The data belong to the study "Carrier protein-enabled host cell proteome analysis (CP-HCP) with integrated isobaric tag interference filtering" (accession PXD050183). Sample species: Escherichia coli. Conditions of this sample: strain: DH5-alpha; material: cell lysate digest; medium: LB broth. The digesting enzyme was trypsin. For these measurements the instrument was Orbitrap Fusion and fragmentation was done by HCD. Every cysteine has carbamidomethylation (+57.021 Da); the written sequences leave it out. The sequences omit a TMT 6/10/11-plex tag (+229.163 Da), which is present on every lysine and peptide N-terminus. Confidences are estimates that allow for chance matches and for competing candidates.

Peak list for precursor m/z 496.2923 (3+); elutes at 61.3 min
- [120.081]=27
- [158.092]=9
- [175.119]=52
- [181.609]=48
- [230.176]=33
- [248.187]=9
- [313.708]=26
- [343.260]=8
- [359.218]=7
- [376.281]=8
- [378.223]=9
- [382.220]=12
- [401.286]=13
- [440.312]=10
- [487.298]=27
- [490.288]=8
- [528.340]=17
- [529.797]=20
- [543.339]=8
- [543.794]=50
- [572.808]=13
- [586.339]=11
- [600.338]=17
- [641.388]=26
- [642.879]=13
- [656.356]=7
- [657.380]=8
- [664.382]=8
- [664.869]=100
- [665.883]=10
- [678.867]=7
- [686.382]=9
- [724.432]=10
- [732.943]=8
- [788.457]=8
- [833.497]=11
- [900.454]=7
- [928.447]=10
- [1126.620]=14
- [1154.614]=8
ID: LANVNPPELLR plus a sodium ion in place of a proton (+21.982 Da), site not determined [40%]
Neutral mass: 1485.855 Da
Annotated peaks:
- 175.12: y(1)
- 401.29: y(3)
- 572.81: y(10)²⁺
- 528.34: b(3)
- 158.09: y(1)-NH3
- 490.29: precursor-H2O³⁺